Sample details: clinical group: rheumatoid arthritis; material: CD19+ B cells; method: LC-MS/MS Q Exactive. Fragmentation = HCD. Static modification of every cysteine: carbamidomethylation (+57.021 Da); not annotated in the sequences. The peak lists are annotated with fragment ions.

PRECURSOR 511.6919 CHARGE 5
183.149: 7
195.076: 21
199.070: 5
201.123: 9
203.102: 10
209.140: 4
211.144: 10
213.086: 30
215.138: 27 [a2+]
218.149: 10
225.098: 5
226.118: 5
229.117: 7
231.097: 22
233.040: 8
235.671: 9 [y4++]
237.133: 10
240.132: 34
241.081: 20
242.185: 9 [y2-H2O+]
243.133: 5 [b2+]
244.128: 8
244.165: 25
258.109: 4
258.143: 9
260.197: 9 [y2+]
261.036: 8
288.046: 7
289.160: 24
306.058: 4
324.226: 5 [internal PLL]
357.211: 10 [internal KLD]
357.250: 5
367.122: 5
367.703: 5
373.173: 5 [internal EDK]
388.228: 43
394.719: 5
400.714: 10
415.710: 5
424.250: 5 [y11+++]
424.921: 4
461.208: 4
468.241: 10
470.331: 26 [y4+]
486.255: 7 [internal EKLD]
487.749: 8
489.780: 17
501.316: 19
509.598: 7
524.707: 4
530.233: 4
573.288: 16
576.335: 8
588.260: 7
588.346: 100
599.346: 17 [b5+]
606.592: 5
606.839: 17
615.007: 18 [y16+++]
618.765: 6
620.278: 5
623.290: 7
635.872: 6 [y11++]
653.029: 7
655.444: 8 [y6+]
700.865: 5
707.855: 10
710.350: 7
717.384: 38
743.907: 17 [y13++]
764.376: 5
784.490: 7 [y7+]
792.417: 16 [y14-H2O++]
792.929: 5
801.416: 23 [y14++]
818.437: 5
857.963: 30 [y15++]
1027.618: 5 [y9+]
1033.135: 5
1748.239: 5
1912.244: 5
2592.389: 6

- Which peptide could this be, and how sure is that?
  IEKLDIKLDSEDKDKEGKPLLK, 98%

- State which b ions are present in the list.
  b2 and b5.

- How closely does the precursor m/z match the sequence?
  Referenced to the computed m/z of 511.6926, the error is -1.3 ppm.

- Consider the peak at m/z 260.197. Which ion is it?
  The ion y2+ gives the peak at m/z 260.197; it corresponds to the last 2 residues (LK), charge 1+.